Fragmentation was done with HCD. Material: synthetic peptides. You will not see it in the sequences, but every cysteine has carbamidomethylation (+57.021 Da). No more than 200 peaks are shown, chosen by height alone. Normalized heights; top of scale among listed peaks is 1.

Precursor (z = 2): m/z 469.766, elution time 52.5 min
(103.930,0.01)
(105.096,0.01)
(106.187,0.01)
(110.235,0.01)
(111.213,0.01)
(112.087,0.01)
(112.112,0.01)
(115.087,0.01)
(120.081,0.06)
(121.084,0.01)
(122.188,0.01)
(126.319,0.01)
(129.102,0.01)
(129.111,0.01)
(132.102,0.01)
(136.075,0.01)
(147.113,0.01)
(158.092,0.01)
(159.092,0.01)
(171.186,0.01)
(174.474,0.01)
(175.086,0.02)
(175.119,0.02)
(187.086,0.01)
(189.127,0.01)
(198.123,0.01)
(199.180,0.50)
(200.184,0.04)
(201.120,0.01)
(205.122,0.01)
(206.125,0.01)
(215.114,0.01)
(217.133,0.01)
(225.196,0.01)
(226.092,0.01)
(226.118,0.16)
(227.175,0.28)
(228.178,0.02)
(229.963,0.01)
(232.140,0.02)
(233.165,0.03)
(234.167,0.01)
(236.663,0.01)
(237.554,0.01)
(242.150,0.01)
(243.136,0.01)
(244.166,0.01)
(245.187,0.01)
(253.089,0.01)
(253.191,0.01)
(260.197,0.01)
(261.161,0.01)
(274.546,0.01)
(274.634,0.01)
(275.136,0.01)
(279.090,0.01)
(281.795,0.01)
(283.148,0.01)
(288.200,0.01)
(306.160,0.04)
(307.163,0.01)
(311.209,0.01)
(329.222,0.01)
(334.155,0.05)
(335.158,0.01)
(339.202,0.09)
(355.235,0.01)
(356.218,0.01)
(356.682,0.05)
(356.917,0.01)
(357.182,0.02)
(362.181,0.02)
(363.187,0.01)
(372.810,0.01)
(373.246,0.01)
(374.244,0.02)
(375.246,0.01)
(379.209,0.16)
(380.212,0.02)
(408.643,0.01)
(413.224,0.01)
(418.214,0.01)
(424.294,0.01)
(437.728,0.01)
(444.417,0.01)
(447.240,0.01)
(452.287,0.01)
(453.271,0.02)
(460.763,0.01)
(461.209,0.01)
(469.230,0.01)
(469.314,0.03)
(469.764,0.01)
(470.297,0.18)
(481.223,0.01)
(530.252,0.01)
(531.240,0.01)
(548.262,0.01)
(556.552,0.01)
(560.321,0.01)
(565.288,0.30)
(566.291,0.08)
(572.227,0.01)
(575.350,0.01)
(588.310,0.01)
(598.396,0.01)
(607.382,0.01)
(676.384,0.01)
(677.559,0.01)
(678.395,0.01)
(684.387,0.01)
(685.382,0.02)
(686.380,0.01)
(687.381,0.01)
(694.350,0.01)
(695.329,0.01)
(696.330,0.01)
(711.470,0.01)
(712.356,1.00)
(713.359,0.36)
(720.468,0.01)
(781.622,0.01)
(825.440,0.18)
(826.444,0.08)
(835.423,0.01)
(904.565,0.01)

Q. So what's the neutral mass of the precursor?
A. The value is 937.517 Da, the product of (m/z − 1.00728) and 2.

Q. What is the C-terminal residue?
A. Arginine, i.e. R.

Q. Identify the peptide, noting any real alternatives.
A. ILFWFGR
Conf.: very strong
Runners-up: none

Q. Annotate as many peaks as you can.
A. 175.119 y_1 | 232.140 y_2 | 379.209 y_3 | 565.288 y_4 | 283.148 y_4 2+ | 712.356 y_5 | 356.682 y_5 2+ | 825.440 y_6 | 413.224 y_6 2+ | 227.175 b_2 | 374.244 b_3 | 560.321 b_4 | 158.092 y_1-NH3 | 215.114 y_2-NH3 | 362.181 y_3-NH3 | 548.262 y_4-NH3 | 274.634 y_4-NH3 2+ | 695.329 y_5-NH3 | 199.180 a_2 | 460.763 precursor-H2O 2+ | 469.764 precursor 2+ | 233.165 int LF-CO | 261.161 int LF | 306.160 int FW-CO | 334.155 int FW | 447.240 int LFW | 481.223 int FWF | 112.087 R-NH3 immonium | 120.081 F immonium | 159.092 W immonium | 121.084 F immonium isotope | 200.184 a_2 isotope | 228.178 b_2 isotope | 234.167 int LF-CO isotope | 307.163 int FW-CO isotope | 335.158 int FW isotope | 357.182 y_5 2+ isotope | 363.187 y_3-NH3 isotope | 375.246 b_3 isotope | 380.212 y_3 isotope | 566.291 y_4 isotope | 696.330 y_5-NH3 isotope | 713.359 y_5 isotope | 826.444 y_6 isotope

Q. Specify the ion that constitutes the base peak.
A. m/z 712.356 is due to y_5, that is, the last 5 residues (FWFGR), charge 1+.

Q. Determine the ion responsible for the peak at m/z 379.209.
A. The ion y_3 gives the peak at m/z 379.209; it corresponds to the last 3 residues (FGR), charge 1+.

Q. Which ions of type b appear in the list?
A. b2, b3 and b4.

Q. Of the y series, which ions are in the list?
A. y1, y2, y3, y4, y5 and y6.